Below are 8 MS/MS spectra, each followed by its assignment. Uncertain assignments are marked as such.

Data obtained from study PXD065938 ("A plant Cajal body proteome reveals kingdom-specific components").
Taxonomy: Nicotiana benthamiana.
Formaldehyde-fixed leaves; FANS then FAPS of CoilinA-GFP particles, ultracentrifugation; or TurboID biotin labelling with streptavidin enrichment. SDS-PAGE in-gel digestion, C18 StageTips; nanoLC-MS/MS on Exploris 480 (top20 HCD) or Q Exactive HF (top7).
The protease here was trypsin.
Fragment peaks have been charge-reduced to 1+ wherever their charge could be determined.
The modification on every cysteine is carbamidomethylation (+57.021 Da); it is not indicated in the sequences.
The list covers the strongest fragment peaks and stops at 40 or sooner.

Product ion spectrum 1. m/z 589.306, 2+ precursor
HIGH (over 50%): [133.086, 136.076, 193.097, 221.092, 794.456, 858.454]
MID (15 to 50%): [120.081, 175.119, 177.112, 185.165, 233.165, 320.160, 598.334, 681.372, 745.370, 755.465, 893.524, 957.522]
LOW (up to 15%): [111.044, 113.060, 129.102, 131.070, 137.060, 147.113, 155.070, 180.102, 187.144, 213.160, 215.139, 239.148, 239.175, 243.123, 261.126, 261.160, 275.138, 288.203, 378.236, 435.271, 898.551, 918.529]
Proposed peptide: GYVLM(ox)YFLR (confidence 0.99)
Theoretical neutral mass: 1176.6002 Da
Interpreted peaks: Imm-F = 120.081, Imm-Y = 136.076, y1 = 175.119, internal-VL-CO = 185.165, a2 = 193.097, internal-VL = 213.160, b2 = 221.092, internal-FL-CO = 233.165, internal-LM(ox) = 261.126, internal-FL = 261.160, y2 = 288.203, b3 = 320.160, y3 = 435.271, y4 = 598.334, y5-CH4SO = 681.372, y5 = 745.370, y6-CH4SO = 794.456, y6 = 858.454, y7-CH4SO = 893.524, y7 = 957.522

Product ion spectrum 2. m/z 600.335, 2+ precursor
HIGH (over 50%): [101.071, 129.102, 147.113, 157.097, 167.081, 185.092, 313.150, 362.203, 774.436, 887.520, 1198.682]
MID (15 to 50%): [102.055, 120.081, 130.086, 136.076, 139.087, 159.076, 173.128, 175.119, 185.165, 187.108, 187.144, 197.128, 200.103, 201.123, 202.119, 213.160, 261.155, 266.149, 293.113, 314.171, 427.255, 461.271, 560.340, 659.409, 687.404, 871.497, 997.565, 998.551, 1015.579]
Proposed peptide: (ac)-AAQLDVVVTNK (confidence 0.85); else another sequence or form (confidence 0.15)
Theoretical neutral mass: 1198.6558 Da
Interpreted peaks: Imm-Q = 101.071, y1-H2O = 129.102, y1-NH3 = 130.086, y1 = 147.113, a2 = 157.097, b2-H2O = 167.081, internal-VT-CO = 173.128, b2 = 185.092, internal-AQ = 200.103, internal-VT = 201.123, y2 = 261.155, b3 = 313.150, internal-DVV = 314.171, y3 = 362.203, internal-LDVV = 427.255, y4 = 461.271, y5 = 560.340, y6 = 659.409, y7 = 774.436, y8 = 887.520, y9-H2O = 997.565, y9-NH3 = 998.551, y9 = 1015.579

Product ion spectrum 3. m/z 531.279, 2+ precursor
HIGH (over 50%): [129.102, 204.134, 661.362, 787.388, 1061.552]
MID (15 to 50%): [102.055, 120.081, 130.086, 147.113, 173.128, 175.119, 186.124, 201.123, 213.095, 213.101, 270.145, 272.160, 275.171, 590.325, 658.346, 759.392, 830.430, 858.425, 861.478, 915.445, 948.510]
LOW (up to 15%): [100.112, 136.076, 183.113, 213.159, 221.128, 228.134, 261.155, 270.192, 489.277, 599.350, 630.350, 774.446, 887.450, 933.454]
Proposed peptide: RIWW(ox)EAGK (confidence 0.35); else RIW(ox)WEAGK (confidence 0.35); else another sequence or form (confidence 0.30)
Positional isomers that this scan does not fully resolve.
Interpreted peaks (best match): Imm-E = 102.055, y1-H2O = 129.102, y1-NH3 = 130.086, y1 = 147.113, y2-H2O = 186.124, y2 = 204.134, b2 = 270.192, y3 = 275.171, a4 = 630.350, b4 = 658.346, a5 = 759.392, b5 = 787.388, a6 = 830.430, b6 = 858.425, a7 = 887.450, b7 = 915.445, p = 1061.552

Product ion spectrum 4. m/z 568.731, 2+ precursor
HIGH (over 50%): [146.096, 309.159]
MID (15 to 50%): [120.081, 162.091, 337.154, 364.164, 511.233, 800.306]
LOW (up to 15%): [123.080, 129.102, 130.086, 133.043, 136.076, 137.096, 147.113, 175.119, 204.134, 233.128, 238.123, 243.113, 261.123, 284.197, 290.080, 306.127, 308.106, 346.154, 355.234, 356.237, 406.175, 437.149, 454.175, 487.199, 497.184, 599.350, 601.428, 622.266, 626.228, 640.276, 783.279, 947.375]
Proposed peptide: (+26)-YFCEFCGK (confidence 0.85); else another sequence or form (confidence 0.15)
Theoretical neutral mass: 1135.4467 Da
Protein: 60S ribosomal protein L37a (LOC104239566, A0A1U7XSD1)
Interpreted peaks: Imm-F = 120.081, y1-H2O = 129.102, y1-NH3 = 130.086, Imm-C(cam) = 133.043, Imm-Y = 136.076, y1 = 147.113, a1 = 162.091, y2 = 204.134, internal-CE = 290.080, internal-FC = 308.106, a2 = 309.159, b2 = 337.154, y3-H2O = 346.154, y3 = 364.164, internal-FCE = 437.149, b3 = 497.184, y4 = 511.233, y5-H2O = 622.266, b4 = 626.228, y5 = 640.276, y6-NH3 = 783.279, y6 = 800.306, y7 = 947.375

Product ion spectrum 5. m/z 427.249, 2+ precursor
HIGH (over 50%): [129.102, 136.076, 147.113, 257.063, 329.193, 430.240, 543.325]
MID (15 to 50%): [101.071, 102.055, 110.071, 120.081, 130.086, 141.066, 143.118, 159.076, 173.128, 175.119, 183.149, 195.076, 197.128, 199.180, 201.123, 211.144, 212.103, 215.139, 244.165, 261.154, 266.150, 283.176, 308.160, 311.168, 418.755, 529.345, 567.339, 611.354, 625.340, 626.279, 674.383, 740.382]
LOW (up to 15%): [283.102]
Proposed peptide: (+26)-QGVLTPGR (confidence 0.85); else another sequence or form (confidence 0.15)
Theoretical neutral mass: 852.4818 Da
Interpreted peaks: Imm-Q = 101.071, y1 = 175.119, b2-NH3 = 195.076, b2 = 212.103, a3 = 283.176, b3 = 311.168, y3 = 329.193, y4 = 430.240, y5 = 543.325

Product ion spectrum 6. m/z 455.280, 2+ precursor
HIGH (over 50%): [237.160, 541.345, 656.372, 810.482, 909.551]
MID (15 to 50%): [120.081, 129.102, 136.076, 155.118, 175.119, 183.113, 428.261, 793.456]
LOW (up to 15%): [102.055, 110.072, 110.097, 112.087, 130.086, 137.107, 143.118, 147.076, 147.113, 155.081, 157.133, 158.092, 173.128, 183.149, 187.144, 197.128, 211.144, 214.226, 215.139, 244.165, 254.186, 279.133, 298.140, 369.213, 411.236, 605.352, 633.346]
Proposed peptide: not identified

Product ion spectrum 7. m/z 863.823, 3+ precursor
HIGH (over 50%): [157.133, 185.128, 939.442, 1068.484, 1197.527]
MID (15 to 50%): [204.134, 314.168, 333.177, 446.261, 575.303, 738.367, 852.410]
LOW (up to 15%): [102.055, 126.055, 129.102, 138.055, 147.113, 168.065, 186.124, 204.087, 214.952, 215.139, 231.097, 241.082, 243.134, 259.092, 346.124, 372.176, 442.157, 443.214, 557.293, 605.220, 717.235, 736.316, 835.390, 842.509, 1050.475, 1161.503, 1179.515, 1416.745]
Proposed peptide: IAPELYLKELVVGGLERVYEIGK at M+1 (confidence 0.50); else another sequence or form (confidence 0.50)
Interpreted peaks: Imm-E = 102.055, y1-H2O = 129.102, y1 = 147.113, a2 = 157.133, b2 = 185.128, y2-H2O = 186.124, y2 = 204.134, y4 = 446.261

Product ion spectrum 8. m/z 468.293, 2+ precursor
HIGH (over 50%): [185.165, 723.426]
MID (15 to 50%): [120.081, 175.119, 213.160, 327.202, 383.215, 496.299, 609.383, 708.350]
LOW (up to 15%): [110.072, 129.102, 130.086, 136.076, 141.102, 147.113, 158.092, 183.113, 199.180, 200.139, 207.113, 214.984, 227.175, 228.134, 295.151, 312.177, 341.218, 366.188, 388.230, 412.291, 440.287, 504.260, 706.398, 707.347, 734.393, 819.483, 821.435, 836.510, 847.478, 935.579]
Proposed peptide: VINILAHR (confidence 0.99)
Theoretical neutral mass: 934.5712 Da
Interpreted peaks: Imm-H = 110.072, y1-NH3 = 158.092, y1 = 175.119, a2 = 185.165, internal-IL-CO = 199.180, internal-IN-CO = 200.139, b2 = 213.160, internal-IL = 227.175, internal-IN = 228.134, y2-NH3 = 295.151, y2 = 312.177, b3 = 327.202, internal-INI = 341.218, y3-NH3 = 366.188, y3 = 383.215, a4 = 412.291, b4 = 440.287, y4 = 496.299, y5 = 609.383, y6-NH3 = 706.398, y6 = 723.426, y7-NH3 = 819.483, y7 = 836.510, p = 935.579